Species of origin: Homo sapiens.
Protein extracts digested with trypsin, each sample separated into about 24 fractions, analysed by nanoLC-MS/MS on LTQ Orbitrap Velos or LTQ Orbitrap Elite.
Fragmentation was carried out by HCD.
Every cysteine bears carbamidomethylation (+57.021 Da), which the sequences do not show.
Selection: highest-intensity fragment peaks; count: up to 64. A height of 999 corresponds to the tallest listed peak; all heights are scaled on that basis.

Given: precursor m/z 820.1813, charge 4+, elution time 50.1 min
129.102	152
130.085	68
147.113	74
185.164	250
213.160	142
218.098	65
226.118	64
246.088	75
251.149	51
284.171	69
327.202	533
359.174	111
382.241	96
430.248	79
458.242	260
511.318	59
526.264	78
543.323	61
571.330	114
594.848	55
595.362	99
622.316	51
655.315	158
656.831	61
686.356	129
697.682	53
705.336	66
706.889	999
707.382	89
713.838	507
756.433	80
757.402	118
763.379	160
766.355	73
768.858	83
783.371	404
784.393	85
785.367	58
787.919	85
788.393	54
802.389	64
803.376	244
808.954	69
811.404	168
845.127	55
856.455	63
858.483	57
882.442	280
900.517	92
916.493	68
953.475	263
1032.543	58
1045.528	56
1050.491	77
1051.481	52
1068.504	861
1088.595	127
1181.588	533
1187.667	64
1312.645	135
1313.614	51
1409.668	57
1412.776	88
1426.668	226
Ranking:
1. (carb)-NSQVNAVTVLTLLDKLVNMLDAVQENQHK: 90%
Formula: C140H237N41O47S; Mass error: -5.3 ppm; Explained intensity: 58%; Backbone bonds with an ion: 11 of 28; Organism: Homo sapiens; Neutral mass: 3276.696 Da
Assigned peaks: 147.113 (y1 +K) | 284.171 (y2 +H) | 655.315 (y5 +ENQ) | 783.371 (y6 +Q) | 882.442 (y7 +V) | 953.475 (y8 +A) | 1068.504 (y9 +D) | 1181.588 (y10 +L) | 1312.645 (y11 +M) | 1426.668 (y12 +N) | 713.838 (y12 2+) | 763.379 (y13 2+ +V) | 129.102 (y1-H2O) | 130.085 (y1-NH3) | 766.355 (y6-NH3) | 1050.491 (y9-H2O) | 1051.481 (y9-NH3) | 811.404 (y14-NH3 2+) | 185.164 (internal-VL-CO) | 213.160 (internal-VL) | 246.088 (internal-NM) | 327.202 (internal-LVN) | 359.174 (internal-NML) | 458.242 (internal-LVNM)